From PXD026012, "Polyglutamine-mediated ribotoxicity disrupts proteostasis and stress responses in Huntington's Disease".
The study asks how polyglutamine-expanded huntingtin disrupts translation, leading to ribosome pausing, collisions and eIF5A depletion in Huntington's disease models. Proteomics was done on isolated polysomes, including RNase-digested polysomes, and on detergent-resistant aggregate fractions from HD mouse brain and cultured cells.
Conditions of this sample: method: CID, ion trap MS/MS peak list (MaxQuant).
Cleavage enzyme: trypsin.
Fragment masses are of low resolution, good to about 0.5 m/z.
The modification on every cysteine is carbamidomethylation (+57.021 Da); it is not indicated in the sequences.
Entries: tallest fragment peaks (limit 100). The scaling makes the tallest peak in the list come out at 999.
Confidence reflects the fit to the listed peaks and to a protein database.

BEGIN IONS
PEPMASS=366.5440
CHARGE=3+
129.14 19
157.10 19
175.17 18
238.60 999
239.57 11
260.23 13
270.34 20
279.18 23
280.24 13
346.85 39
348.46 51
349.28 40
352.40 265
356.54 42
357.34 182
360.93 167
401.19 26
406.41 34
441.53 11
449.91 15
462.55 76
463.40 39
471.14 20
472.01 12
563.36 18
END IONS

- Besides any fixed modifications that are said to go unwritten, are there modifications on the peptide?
  Yes, the peptide carries carbamylation on the N-terminus.

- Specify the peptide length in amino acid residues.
  8 amino acid residues.

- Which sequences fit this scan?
  (carb)-IIDRRPER
Posterior probability: 0.90
Lower-ranked matches: none

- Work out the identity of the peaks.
  238.60 y5^3; 357.34 y5^2 or a3; 360.93 p-18^3; 348.46 y5-18^2; 401.19 y3; 279.18 y4^2

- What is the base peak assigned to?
  mz=238.60; ion=y5^3; description=the last 5 residues (RRPER), charge 3+

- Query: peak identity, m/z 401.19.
  What appears at m/z 401.19 is y3, namely the last 3 residues (PER), charge 1+.

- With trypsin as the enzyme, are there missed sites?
  Uncut after R4; total 1.

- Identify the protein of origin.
  SERPINE1 mRNA-binding protein 1 (SERBP1, Q8NC51, Homo sapiens), residues 123 to 130.